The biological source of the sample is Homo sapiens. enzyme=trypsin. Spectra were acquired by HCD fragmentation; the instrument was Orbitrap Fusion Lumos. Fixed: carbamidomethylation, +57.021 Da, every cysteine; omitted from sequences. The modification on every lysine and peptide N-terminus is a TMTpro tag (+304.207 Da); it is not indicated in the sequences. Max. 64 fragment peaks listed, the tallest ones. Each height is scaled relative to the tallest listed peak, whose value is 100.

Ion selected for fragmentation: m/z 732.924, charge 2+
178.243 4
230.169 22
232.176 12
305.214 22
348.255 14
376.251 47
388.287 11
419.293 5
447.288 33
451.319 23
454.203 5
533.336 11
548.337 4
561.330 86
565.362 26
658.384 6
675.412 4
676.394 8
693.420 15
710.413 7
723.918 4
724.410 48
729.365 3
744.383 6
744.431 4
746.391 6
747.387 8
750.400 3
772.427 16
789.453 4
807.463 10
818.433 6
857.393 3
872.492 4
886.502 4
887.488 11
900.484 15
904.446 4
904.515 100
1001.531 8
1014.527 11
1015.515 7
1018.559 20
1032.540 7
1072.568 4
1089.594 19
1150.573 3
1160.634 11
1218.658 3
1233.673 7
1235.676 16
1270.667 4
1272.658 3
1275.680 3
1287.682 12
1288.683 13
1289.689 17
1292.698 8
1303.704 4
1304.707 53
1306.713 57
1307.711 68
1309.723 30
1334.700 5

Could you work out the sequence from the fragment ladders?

The 2+ precursor at m/z 732.924 corresponds to a neutral mass of 1463.833 Da.

y-ion series, C-terminus onward, starting at 19.018 (water plus a proton):
y1 451.319: +432.301 = K(+304.21)
y2 565.362: +114.043 = N
y3 693.420: +128.058 = Q
y4 807.463: +114.043 = N
y5 904.515: +97.052 = P
y6 1018.559: +114.044 = N
y7 1089.594: +71.035 = A
From the final y ion to the full peptide (MH+): 375.25 = A with the terminal +304.21

b series, N-terminal end first, starting from the mass of a proton (1.007):
b1 376.251: +375.244 = A with the terminal +304.21
b2 447.288: +71.037 = A
b3 561.330: +114.042 = N
b4 658.384: +97.054 = P
b5 772.427: +114.043 = N
b6 900.484: +128.057 = Q
b7 1014.527: +114.043 = N
Gap from the last b ion to MH+ - H2O: 432.30 = K(+304.21)

The spectrum is assigned to AANPNQNK, calculated mass 1463.834 Da.

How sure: 99%
Fragment ions:
| m/z | ion |
|---|---|
| 451.32 | y1 |
| 565.36 | y2 |
| 693.42 | y3 |
| 807.46 | y4 |
| 904.52 | y5 |
| 1018.56 | y6 |
| 1089.59 | y7 |
| 376.25 | b1 |
| 447.29 | b2 |
| 561.33 | b3 |
| 658.38 | b4 |
| 772.43 | b5 |
| 900.48 | b6 |
| 1014.53 | b7 |
| 548.34 | y2-NH3 |
| 675.41 | y3-H2O |
| 676.39 | y3-NH3 |
| 789.45 | y4-H2O |
| 887.49 | y5-NH3 |
| 1001.53 | y6-NH3 |
| 1072.57 | y7-NH3 |
| 348.26 | a1 |
| 419.29 | a2 |
| 533.34 | a3 |
| 744.43 | a5 |
| 872.49 | a6 |
| 723.92 | parent-H2O^2 |
| 724.41 | parent-NH3^2 |
| 454.20 | int NPNQ |
| 305.21 | whole tag |